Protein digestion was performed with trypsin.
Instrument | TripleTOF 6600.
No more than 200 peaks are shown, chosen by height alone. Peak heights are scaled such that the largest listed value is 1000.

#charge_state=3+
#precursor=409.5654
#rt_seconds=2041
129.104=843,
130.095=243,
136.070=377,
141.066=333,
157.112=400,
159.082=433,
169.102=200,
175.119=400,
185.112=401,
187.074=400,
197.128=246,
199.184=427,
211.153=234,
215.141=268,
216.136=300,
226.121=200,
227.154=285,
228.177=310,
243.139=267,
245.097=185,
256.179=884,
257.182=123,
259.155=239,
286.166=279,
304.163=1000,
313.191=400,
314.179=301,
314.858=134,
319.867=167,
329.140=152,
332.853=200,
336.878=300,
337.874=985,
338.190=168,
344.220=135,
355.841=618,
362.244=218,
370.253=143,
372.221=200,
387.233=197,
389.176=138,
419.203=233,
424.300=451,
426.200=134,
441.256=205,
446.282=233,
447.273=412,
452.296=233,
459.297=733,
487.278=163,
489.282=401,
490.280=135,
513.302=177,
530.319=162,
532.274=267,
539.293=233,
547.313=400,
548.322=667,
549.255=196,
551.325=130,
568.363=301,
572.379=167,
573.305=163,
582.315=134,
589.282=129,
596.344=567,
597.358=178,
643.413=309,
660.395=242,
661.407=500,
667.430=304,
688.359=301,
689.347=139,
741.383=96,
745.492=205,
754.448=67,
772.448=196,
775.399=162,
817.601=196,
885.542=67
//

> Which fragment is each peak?
175.119 y1, 256.179 b2, 257.182 b2 isotope, 304.163 y2, 424.300 a4, 452.296 b4, 532.274 y4, 596.344 b6, 688.359 y6, 775.399 y7

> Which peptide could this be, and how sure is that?
1. RVPVSGVLDER | high